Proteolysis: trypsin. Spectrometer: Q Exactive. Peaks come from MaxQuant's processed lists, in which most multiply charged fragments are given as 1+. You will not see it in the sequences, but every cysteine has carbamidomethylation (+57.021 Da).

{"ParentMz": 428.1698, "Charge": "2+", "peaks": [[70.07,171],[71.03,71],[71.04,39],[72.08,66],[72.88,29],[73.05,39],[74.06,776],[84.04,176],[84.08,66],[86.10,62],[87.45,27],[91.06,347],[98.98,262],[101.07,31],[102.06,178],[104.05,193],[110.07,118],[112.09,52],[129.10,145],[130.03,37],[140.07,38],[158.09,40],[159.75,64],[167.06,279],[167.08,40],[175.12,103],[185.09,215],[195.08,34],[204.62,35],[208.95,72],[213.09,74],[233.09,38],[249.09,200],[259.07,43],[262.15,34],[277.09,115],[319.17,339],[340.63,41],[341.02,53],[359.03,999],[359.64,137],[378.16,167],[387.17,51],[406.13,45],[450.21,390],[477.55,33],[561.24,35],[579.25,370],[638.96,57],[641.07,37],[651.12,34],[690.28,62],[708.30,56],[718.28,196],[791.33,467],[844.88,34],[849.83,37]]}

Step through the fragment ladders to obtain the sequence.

Neutral mass 854.325 Da (precursor m/z 428.1698, 2+).

We read the y series from the C-terminus, starting from water plus a proton (19.018):
y1 175.12: +156.10 = R
y2 262.15: +87.03 = S
y3 319.17: +57.02 = G
y4 450.21: +131.04 = M
y5 579.25: +129.04 = E
y6 708.30: +129.05 = E
Gap between the last y ion and the whole peptide (MH+): 147.03 = M(+15.99)

The b series is read from the N-terminus and starts from a proton (1.007):
b2 277.09: +276.08 = a gap (could be E + M(+15.99), in either order)
b3 406.13: +129.04 = E

The matching peptide is M[+15.9949]EEMGSR; 854.326 Da is its calculated mass.

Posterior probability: 99%
Labelled peaks: imm E-H2O (84.04), imm E (102.06), imm M (104.05), imm R-NH3 (112.09), y1-NH3 (158.09), y1 (175.12), b2-CH4SO (213.09), a2 (249.09), b2-H2O (259.07), y2 (262.15), b2 (277.09), y3 (319.17), b3 (406.13), y4 (450.21), y5-H2O (561.24), y5 (579.25), y6-H2O (690.28), y6 (708.30)